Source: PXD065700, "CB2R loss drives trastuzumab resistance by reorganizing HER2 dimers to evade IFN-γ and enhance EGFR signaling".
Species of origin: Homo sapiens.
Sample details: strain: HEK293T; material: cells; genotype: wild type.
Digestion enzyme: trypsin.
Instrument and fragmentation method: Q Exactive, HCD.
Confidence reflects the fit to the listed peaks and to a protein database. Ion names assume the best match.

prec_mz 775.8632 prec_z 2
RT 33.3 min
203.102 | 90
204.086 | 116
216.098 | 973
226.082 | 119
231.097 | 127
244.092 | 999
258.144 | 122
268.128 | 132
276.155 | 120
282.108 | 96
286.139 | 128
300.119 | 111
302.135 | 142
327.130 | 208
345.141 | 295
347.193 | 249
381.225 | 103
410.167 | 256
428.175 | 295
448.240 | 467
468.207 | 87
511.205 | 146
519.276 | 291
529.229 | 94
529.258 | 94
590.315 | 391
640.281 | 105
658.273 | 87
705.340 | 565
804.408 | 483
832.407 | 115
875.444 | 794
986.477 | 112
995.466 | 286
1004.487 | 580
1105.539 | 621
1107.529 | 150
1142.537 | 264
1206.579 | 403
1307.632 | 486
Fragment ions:
- int(TT), 203.102
- a2, 216.098
- b2-H2O, 226.082
- int(ET), 231.097
- b2, 244.092
- y2-H2O, 258.144
- y2, 276.155
- int(AVD), 286.139
- int(TEA), 302.135
- b3-H2O, 327.130
- b3, 345.141
- y3, 347.193
- b4-H2O, 428.175
- y4, 448.240
- y5, 519.276
- b5-H2O, 529.229
- y6, 590.315
- b6-H2O, 658.273
- y7, 705.340
- y8, 804.408
- y9, 875.444
- y10-H2O, 986.477
- y10, 1004.487
- y11, 1105.539
- y12, 1206.579
- y13, 1307.632
Putative peptide: (+57.02)-GETTTEAVDAATAEK
Probability: 0.40
Next best: GE(+57.02)TTTEAVDAATAEK (0.30); anything else (0.30)
These differ only in where the modification sits.